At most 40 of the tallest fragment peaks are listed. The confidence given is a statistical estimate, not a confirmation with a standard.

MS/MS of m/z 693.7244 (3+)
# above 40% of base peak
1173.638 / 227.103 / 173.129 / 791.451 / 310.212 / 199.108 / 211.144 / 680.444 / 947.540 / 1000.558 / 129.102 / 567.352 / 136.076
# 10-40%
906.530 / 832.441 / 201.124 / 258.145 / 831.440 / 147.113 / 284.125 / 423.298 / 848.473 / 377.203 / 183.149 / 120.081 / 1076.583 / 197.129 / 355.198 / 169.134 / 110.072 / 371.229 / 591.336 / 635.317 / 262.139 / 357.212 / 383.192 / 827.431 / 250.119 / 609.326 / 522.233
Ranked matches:
#1 KEPLVLPEPEGVVTTLTEK (confidence 0.99)
Chemical formula: C94H159N21O31; Monoisotopic mass: 2078.1511 Da; Share of listed intensity explained: 45%; Bond coverage: 10 of 18; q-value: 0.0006
Assignments:
m/z 1173.638: y11
m/z 791.451: y7
m/z 310.212: PLV internal
m/z 947.540: y9
m/z 129.102: y1-H2O
m/z 567.352: b5
m/z 906.530: b8
m/z 258.145: b2
m/z 147.113: y1
m/z 284.125: PEG internal
m/z 423.298: PLVL internal
m/z 377.203: y3
m/z 1076.583: y10
m/z 355.198: b3
m/z 591.336: y5
m/z 357.212: GVVT internal
m/z 383.192: PEGV internal

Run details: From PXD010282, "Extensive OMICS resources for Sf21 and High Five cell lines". Organisms in this study: Spodoptera frugiperda and Trichoplusia ni. Experimental condition: strain: Sf21; material: cells; extract: tryptic peptides, high pH reversed-phase prefractionated; method: MaxQuant Andromeda peak list, HCD FTMS. Protein digestion was performed with trypsin. Peaks come from MaxQuant's processed lists, in which most multiply charged fragments are given as 1+.